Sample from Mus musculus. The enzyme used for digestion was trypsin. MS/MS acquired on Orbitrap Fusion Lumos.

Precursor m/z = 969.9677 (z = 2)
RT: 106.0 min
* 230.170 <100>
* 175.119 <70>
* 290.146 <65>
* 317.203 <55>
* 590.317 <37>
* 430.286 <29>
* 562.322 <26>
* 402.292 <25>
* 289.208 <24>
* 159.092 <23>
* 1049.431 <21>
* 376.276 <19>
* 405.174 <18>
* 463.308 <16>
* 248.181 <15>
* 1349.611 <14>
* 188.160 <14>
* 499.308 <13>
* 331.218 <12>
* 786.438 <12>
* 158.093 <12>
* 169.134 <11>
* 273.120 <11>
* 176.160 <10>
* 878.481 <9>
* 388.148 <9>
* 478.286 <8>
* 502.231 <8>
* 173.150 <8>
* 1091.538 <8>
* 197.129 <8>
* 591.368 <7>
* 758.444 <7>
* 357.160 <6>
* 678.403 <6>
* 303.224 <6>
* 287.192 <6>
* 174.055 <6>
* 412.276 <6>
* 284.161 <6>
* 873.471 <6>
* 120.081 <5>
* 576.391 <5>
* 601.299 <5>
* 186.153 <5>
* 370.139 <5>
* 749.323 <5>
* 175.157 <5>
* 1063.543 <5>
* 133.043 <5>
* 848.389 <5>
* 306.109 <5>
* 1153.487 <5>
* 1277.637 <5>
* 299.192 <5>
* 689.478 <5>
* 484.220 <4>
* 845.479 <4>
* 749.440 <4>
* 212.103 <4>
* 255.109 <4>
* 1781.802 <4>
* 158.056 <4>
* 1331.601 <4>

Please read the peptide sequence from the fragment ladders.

The neutral mass is 1937.921 Da for the 2+ precursor at m/z 969.9677.

Reading the y ions from the C-terminus, with water plus a proton (19.018) as the start:
y1 175.119: +156.101 = R
y2 290.146: +115.027 = D
y3 405.174: +115.028 = D
y? 749.323: +344.149 = a gap that this step does not resolve
y? 848.389: +99.066 = V
y? 1153.487: +305.098 = a gap that this step does not resolve
y? 1349.611: +196.124 = a gap, perhaps P + V
MH+ exceeds the last y ion by 589.32, corresponding to a gap that this step does not resolve

b ladder as read from the N-terminus, with a proton (1.007) as the base:
b1 317.203: +316.196 = S with the terminal +229.16
b2 430.286: +113.083 = L/I
b3 590.317: +160.031 = C(+57.02)
b5 786.438: +196.121 = a gap, perhaps P + V
b6 873.471: +87.033 = S
b? 1091.538: +218.067 = a gap, perhaps A + M(+15.99), or M + S
b? 1277.637: +186.099 = a gap, perhaps W, or S + V

From b 1277.637, y 749.323 and the neutral mass: 87.02 = S
From b 1277.637, y 405.174 and the neutral mass: 257.12 = a gap, perhaps A + W

Combined: (tmt)-SLC(cam)<196.121>S<218.067>VS<257.12>DDR. These steps give only the mass of each gap. I and L are not distinguished.

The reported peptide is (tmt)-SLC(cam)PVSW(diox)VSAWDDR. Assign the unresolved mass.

The gap of 196.121 is PV, calculated 196.121.
The gap of 218.067 is W(diox), calculated 218.069.
The gap of 257.12 is AW, calculated 257.116.
Peptide mass: 1937.914 Da (calculated).

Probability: 90%
Assignments:
mz,ion
133.043,imm. C(cam)
158.093,y1-17
159.092,imm. W
169.134,int. PV-28
175.119,y1
197.129,int. PV
230.170,intact tag
273.120,y2-17
284.161,int. PVS
289.208,a1
290.146,y2
306.109,int. SW(diox)
317.203,b1
357.160,int. C(cam)PV
388.148,y3-17
402.292,a2
405.174,y3
412.276,b2-18
430.286,b2
502.231,int. PVSW(diox)
562.322,a3
590.317,b3
601.299,int. PVSW(diox)V
749.323,y6
758.444,a5
786.438,b5
845.479,a6
848.389,y7
873.471,b6
1049.431,y8-17
1063.543,a7
1091.538,b7
1153.487,y9
1277.637,b9
1331.601,y11-18
1349.611,y11